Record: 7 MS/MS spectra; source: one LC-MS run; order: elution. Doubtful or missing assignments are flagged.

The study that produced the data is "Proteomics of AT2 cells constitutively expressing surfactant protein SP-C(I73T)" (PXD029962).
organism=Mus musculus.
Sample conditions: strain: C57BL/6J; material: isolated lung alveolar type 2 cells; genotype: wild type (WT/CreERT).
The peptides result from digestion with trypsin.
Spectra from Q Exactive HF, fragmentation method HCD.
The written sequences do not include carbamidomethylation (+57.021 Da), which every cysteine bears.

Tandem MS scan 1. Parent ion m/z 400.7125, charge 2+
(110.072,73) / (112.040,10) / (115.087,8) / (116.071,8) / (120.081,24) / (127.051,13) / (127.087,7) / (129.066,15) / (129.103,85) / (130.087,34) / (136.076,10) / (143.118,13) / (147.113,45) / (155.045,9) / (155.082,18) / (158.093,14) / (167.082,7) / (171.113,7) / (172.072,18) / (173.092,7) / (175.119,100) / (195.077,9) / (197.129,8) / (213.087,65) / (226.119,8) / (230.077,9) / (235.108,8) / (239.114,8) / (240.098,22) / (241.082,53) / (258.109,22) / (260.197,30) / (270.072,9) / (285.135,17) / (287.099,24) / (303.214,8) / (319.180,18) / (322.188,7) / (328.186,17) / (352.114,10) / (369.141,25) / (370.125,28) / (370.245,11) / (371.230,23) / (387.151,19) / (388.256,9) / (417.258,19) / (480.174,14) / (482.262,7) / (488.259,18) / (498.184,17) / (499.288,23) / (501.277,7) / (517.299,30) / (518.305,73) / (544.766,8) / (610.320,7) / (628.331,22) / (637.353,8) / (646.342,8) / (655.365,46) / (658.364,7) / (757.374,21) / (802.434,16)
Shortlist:
1. EPNEALK 0.75
Fragment ions:
(110.072,73) "none" / (112.040,10) "none" / (115.087,8) "none" / (116.071,8) "none" / (120.081,24) "none" / (127.051,13) "none" / (127.087,7) "none" / (129.066,15) "none" / (129.103,85) "y1-H2O" / (130.087,34) "y1-NH3" / (136.076,10) "none" / (143.118,13) "none" / (147.113,45) "y1" / (155.045,9) "none" / (155.082,18) "none" / (158.093,14) "none" / (167.082,7) "none" / (171.113,7) "none" / (172.072,18) "none" / (173.092,7) "none" / (175.119,100) "none" / (195.077,9) "none" / (197.129,8) "none" / (213.087,65) "none" / (226.119,8) "none" / (230.077,9) "none" / (235.108,8) "none" / (239.114,8) "none" / (240.098,22) "none" / (241.082,53) "none" / (258.109,22) "none" / (260.197,30) "y2" / (270.072,9) "none" / (285.135,17) "none" / (287.099,24) "none" / (303.214,8) "none" / (319.180,18) "none" / (322.188,7) "none" / (328.186,17) "none" / (352.114,10) "none" / (369.141,25) "none" / (370.125,28) "none" / (370.245,11) "none" / (371.230,23) "none" / (387.151,19) "none" / (388.256,9) "none" / (417.258,19) "none" / (480.174,14) "none" / (482.262,7) "none" / (488.259,18) "none" / (498.184,17) "none" / (499.288,23) "none" / (501.277,7) "none" / (517.299,30) "none" / (518.305,73) "none" / (544.766,8) "none" / (610.320,7) "none" / (628.331,22) "none" / (637.353,8) "none" / (646.342,8) "none" / (655.365,46) "none" / (658.364,7) "none" / (757.374,21) "none" / (802.434,16) "none"

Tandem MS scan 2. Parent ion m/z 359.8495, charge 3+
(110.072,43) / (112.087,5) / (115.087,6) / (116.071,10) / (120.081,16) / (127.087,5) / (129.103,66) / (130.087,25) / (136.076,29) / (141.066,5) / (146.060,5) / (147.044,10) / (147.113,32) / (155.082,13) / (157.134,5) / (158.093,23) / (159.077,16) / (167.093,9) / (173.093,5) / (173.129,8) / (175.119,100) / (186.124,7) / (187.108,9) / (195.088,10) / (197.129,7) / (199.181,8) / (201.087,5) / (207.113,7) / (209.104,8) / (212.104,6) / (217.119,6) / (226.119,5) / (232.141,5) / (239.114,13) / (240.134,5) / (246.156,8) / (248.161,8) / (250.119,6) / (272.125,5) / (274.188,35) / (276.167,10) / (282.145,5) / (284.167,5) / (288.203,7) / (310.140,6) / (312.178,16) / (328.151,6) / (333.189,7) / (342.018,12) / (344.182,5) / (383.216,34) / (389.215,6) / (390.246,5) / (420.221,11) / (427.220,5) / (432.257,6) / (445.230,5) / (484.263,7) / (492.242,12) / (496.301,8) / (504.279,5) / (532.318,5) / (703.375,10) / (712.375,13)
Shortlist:
1. NYPGEKDVR 0.95
Fragment ions:
(110.072,43) "none" / (112.087,5) "Imm-R-NH3" / (115.087,6) "none" / (116.071,10) "none" / (120.081,16) "none" / (127.087,5) "none" / (129.103,66) "none" / (130.087,25) "none" / (136.076,29) "Imm-Y" / (141.066,5) "none" / (146.060,5) "none" / (147.044,10) "none" / (147.113,32) "none" / (155.082,13) "none" / (157.134,5) "none" / (158.093,23) "y1-NH3" / (159.077,16) "none" / (167.093,9) "none" / (173.093,5) "none" / (173.129,8) "none" / (175.119,100) "y1" / (186.124,7) "none" / (187.108,9) "none" / (195.088,10) "none" / (197.129,7) "none" / (199.181,8) "none" / (201.087,5) "none" / (207.113,7) "none" / (209.104,8) "none" / (212.104,6) "none" / (217.119,6) "none" / (226.119,5) "none" / (232.141,5) "none" / (239.114,13) "none" / (240.134,5) "none" / (246.156,8) "none" / (248.161,8) "none" / (250.119,6) "a2" / (272.125,5) "none" / (274.188,35) "y2" / (276.167,10) "none" / (282.145,5) "none" / (284.167,5) "none" / (288.203,7) "none" / (310.140,6) "none" / (312.178,16) "none" / (328.151,6) "none" / (333.189,7) "none" / (342.018,12) "none" / (344.182,5) "none" / (383.216,34) "none" / (389.215,6) "y3" / (390.246,5) "none" / (420.221,11) "none" / (427.220,5) "none" / (432.257,6) "none" / (445.230,5) "none" / (484.263,7) "none" / (492.242,12) "none" / (496.301,8) "none" / (504.279,5) "none" / (532.318,5) "none" / (703.375,10) "y6" / (712.375,13) "none"

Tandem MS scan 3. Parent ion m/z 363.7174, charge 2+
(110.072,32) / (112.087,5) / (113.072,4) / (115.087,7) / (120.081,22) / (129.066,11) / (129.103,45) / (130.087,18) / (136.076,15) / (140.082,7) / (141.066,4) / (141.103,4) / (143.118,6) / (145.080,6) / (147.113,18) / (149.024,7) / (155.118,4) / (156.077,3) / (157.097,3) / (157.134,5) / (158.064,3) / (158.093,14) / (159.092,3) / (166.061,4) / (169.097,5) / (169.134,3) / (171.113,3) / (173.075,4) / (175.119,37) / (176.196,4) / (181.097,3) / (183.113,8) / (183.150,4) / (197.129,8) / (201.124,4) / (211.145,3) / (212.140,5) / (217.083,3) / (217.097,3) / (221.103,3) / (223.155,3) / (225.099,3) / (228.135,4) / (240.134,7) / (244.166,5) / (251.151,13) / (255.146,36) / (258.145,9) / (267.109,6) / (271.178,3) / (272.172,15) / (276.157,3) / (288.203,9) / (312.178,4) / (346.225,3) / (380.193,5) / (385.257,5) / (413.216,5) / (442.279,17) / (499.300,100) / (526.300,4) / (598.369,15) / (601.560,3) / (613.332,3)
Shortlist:
1. GAVGGLPR 0.98
Fragment ions:
(110.072,32) "none" / (112.087,5) "Imm-R-NH3" / (113.072,4) "none" / (115.087,7) "none" / (120.081,22) "none" / (129.066,11) "b2" / (129.103,45) "int(VG-CO)" / (130.087,18) "none" / (136.076,15) "none" / (140.082,7) "none" / (141.066,4) "none" / (141.103,4) "none" / (143.118,6) "int(AV-CO)" / (145.080,6) "none" / (147.113,18) "none" / (149.024,7) "none" / (155.118,4) "none" / (156.077,3) "none" / (157.097,3) "int(VG)" / (157.134,5) "none" / (158.064,3) "none" / (158.093,14) "y1-NH3" / (159.092,3) "none" / (166.061,4) "none" / (169.097,5) "none" / (169.134,3) "none" / (171.113,3) "int(AV)" / (173.075,4) "none" / (175.119,37) "y1" / (176.196,4) "none" / (181.097,3) "none" / (183.113,8) "none" / (183.150,4) "int(LP-CO)" / (197.129,8) "none" / (201.124,4) "none" / (211.145,3) "int(LP)" / (212.140,5) "none" / (217.083,3) "none" / (217.097,3) "none" / (221.103,3) "none" / (223.155,3) "none" / (225.099,3) "none" / (228.135,4) "b3" / (240.134,7) "none" / (244.166,5) "none" / (251.151,13) "none" / (255.146,36) "y2-NH3" / (258.145,9) "none" / (267.109,6) "none" / (271.178,3) "none" / (272.172,15) "y2" / (276.157,3) "none" / (288.203,9) "none" / (312.178,4) "none" / (346.225,3) "none" / (380.193,5) "none" / (385.257,5) "y3" / (413.216,5) "none" / (442.279,17) "y4" / (499.300,100) "y5" / (526.300,4) "none" / (598.369,15) "y6" / (601.560,3) "none" / (613.332,3) "none"

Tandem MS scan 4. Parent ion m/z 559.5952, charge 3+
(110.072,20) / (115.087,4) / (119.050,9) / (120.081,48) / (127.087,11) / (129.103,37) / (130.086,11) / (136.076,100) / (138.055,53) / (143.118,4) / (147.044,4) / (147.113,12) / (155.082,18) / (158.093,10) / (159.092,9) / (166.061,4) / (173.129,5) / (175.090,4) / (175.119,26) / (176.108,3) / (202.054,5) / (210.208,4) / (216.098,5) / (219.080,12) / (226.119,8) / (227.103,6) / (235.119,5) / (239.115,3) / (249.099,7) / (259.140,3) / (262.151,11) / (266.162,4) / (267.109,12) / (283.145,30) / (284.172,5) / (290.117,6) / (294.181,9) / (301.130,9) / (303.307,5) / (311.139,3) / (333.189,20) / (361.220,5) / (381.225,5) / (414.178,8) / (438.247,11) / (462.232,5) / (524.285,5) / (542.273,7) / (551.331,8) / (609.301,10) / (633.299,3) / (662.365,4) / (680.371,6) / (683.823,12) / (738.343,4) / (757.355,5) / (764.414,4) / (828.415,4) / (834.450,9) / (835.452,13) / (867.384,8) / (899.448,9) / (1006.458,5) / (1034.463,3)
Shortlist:
1. YFTNQREEFEGTR 0.99
Fragment ions:
(110.072,20) "none" / (115.087,4) "none" / (119.050,9) "none" / (120.081,48) "Imm-F" / (127.087,11) "none" / (129.103,37) "none" / (130.086,11) "none" / (136.076,100) "Imm-Y" / (138.055,53) "none" / (143.118,4) "none" / (147.044,4) "none" / (147.113,12) "none" / (155.082,18) "none" / (158.093,10) "y1-NH3" / (159.092,9) "none" / (166.061,4) "none" / (173.129,5) "none" / (175.090,4) "none" / (175.119,26) "y1" / (176.108,3) "none" / (202.054,5) "none" / (210.208,4) "none" / (216.098,5) "int(TN)" / (219.080,12) "none" / (226.119,8) "none" / (227.103,6) "none" / (235.119,5) "none" / (239.115,3) "none" / (249.099,7) "none" / (259.140,3) "y2-NH3" / (262.151,11) "none" / (266.162,4) "none" / (267.109,12) "none" / (283.145,30) "a2" / (284.172,5) "none" / (290.117,6) "none" / (294.181,9) "none" / (301.130,9) "none" / (303.307,5) "none" / (311.139,3) "b2" / (333.189,20) "y3" / (361.220,5) "none" / (381.225,5) "none" / (414.178,8) "none" / (438.247,11) "none" / (462.232,5) "y4" / (524.285,5) "none" / (542.273,7) "none" / (551.331,8) "none" / (609.301,10) "y5" / (633.299,3) "y10(2+)" / (662.365,4) "none" / (680.371,6) "none" / (683.823,12) "y11(2+)" / (738.343,4) "y6" / (757.355,5) "y12(2+)" / (764.414,4) "none" / (828.415,4) "none" / (834.450,9) "none" / (835.452,13) "none" / (867.384,8) "y7" / (899.448,9) "none" / (1006.458,5) "y8-NH3" / (1034.463,3) "none"

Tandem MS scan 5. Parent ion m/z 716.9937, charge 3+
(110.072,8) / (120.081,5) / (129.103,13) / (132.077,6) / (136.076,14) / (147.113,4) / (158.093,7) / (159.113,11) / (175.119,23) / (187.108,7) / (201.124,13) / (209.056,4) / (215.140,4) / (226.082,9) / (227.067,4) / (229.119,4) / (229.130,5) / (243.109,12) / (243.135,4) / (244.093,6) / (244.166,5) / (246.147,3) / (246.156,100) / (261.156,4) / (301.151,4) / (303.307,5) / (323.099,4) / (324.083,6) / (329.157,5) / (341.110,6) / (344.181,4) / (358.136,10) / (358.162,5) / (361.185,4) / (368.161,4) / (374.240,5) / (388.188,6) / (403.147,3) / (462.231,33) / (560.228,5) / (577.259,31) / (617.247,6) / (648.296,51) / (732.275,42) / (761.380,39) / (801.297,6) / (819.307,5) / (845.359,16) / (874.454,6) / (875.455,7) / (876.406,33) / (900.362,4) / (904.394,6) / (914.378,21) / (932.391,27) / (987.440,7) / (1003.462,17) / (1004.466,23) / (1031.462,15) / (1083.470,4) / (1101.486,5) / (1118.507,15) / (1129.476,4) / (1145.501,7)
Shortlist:
1. GDRCQDLSVNQDLADTDAR 0.99
Fragment ions:
(110.072,8) "none" / (120.081,5) "none" / (129.103,13) "none" / (132.077,6) "none" / (136.076,14) "none" / (147.113,4) "none" / (158.093,7) "y1-NH3" / (159.113,11) "int(SV-CO)" / (175.119,23) "y1" / (187.108,7) "int(SV)" / (201.124,13) "int(LS)" / (209.056,4) "none" / (215.140,4) "none" / (226.082,9) "none" / (227.067,4) "none" / (229.119,4) "int(DL)" / (229.130,5) "y2-NH3" / (243.109,12) "int(NQ)" / (243.135,4) "none" / (244.093,6) "int(QD)" / (244.166,5) "none" / (246.147,3) "none" / (246.156,100) "y2" / (261.156,4) "none" / (301.151,4) "int(SVN)" / (303.307,5) "none" / (323.099,4) "none" / (324.083,6) "none" / (329.157,5) "b3" / (341.110,6) "none" / (344.181,4) "none" / (358.136,10) "int(NQD)" / (358.162,5) "none" / (361.185,4) "y3" / (368.161,4) "none" / (374.240,5) "none" / (388.188,6) "none" / (403.147,3) "int(ADTD)" / (462.231,33) "y4" / (560.228,5) "y5-NH3" / (577.259,31) "y5" / (617.247,6) "b5" / (648.296,51) "y6" / (732.275,42) "b6" / (761.380,39) "y7" / (801.297,6) "none" / (819.307,5) "none" / (845.359,16) "b7" / (874.454,6) "none" / (875.455,7) "none" / (876.406,33) "y8" / (900.362,4) "none" / (904.394,6) "a8" / (914.378,21) "b8-H2O" / (932.391,27) "b8" / (987.440,7) "y9-NH3" / (1003.462,17) "a9" / (1004.466,23) "y9" / (1031.462,15) "b9" / (1083.470,4) "none" / (1101.486,5) "y10-NH3" / (1118.507,15) "y10" / (1129.476,4) "none" / (1145.501,7) "b10"

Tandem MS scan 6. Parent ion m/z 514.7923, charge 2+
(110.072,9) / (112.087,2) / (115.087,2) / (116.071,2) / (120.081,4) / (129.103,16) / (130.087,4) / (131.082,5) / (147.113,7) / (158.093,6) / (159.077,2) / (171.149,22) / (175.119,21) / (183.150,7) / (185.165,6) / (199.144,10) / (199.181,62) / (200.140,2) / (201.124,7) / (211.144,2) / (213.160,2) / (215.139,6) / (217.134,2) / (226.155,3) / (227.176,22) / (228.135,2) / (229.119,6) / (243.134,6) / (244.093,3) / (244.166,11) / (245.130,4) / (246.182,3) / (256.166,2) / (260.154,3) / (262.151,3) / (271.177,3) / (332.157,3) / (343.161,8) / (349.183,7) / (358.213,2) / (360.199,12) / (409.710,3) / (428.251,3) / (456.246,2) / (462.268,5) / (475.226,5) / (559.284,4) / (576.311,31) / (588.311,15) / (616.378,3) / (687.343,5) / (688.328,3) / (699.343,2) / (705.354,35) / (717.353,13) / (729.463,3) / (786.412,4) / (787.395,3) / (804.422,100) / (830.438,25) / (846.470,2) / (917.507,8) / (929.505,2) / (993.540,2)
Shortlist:
1. VVLEIDNAR 0.99
Fragment ions:
(110.072,9) "none" / (112.087,2) "Imm-R-NH3" / (115.087,2) "none" / (116.071,2) "none" / (120.081,4) "none" / (129.103,16) "none" / (130.087,4) "none" / (131.082,5) "none" / (147.113,7) "none" / (158.093,6) "y1-NH3" / (159.077,2) "none" / (171.149,22) "a2" / (175.119,21) "y1" / (183.150,7) "none" / (185.165,6) "none" / (199.144,10) "b2" / (199.181,62) "none" / (200.140,2) "none" / (201.124,7) "none" / (211.144,2) "none" / (213.160,2) "none" / (215.139,6) "none" / (217.134,2) "none" / (226.155,3) "none" / (227.176,22) "none" / (228.135,2) "none" / (229.119,6) "none" / (243.134,6) "none" / (244.093,3) "none" / (244.166,11) "none" / (245.130,4) "none" / (246.182,3) "none" / (256.166,2) "none" / (260.154,3) "none" / (262.151,3) "none" / (271.177,3) "none" / (332.157,3) "none" / (343.161,8) "int(IDN)" / (349.183,7) "none" / (358.213,2) "none" / (360.199,12) "y3" / (409.710,3) "none" / (428.251,3) "none" / (456.246,2) "none" / (462.268,5) "none" / (475.226,5) "y4" / (559.284,4) "none" / (576.311,31) "none" / (588.311,15) "y5" / (616.378,3) "none" / (687.343,5) "none" / (688.328,3) "none" / (699.343,2) "y6-H2O" / (705.354,35) "none" / (717.353,13) "y6" / (729.463,3) "none" / (786.412,4) "none" / (787.395,3) "none" / (804.422,100) "none" / (830.438,25) "y7" / (846.470,2) "none" / (917.507,8) "none" / (929.505,2) "y8" / (993.540,2) "none"

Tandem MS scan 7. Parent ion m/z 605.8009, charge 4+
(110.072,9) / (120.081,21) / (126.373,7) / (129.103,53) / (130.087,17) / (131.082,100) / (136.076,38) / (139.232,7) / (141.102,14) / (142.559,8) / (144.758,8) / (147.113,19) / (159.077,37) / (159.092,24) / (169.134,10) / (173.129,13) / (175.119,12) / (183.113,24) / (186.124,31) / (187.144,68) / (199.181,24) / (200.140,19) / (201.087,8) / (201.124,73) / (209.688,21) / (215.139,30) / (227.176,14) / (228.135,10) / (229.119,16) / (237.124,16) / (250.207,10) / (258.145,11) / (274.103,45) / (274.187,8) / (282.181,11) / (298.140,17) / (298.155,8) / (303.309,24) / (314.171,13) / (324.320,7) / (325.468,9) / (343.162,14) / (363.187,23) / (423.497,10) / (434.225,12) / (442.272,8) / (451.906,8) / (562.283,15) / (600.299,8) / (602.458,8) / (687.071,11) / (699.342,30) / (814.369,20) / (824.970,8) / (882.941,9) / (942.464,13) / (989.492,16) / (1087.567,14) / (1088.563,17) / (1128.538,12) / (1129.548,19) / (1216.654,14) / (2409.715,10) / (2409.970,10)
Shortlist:
1. SADLNVDSIITYWKDHGAASEK 0.99
Fragment ions:
(110.072,9) "Imm-H" / (120.081,21) "none" / (126.373,7) "none" / (129.103,53) "y1-H2O" / (130.087,17) "y1-NH3" / (131.082,100) "a2" / (136.076,38) "Imm-Y" / (139.232,7) "none" / (141.102,14) "none" / (142.559,8) "none" / (144.758,8) "none" / (147.113,19) "y1" / (159.077,37) "b2" / (159.092,24) "Imm-W" / (169.134,10) "none" / (173.129,13) "none" / (175.119,12) "none" / (183.113,24) "none" / (186.124,31) "none" / (187.144,68) "none" / (199.181,24) "none" / (200.140,19) "none" / (201.087,8) "none" / (201.124,73) "none" / (209.688,21) "none" / (215.139,30) "none" / (227.176,14) "none" / (228.135,10) "none" / (229.119,16) "none" / (237.124,16) "none" / (250.207,10) "none" / (258.145,11) "y2-H2O" / (274.103,45) "b3" / (274.187,8) "none" / (282.181,11) "none" / (298.140,17) "none" / (298.155,8) "none" / (303.309,24) "none" / (314.171,13) "none" / (324.320,7) "none" / (325.468,9) "none" / (343.162,14) "int(DLN)" / (363.187,23) "y3" / (423.497,10) "none" / (434.225,12) "y4" / (442.272,8) "none" / (451.906,8) "none" / (562.283,15) "y6" / (600.299,8) "b6" / (602.458,8) "none" / (687.071,11) "none" / (699.342,30) "y7" / (814.369,20) "y8" / (824.970,8) "none" / (882.941,9) "none" / (942.464,13) "y9" / (989.492,16) "none" / (1087.567,14) "none" / (1088.563,17) "none" / (1128.538,12) "y10" / (1129.548,19) "none" / (1216.654,14) "none" / (2409.715,10) "none" / (2409.970,10) "none"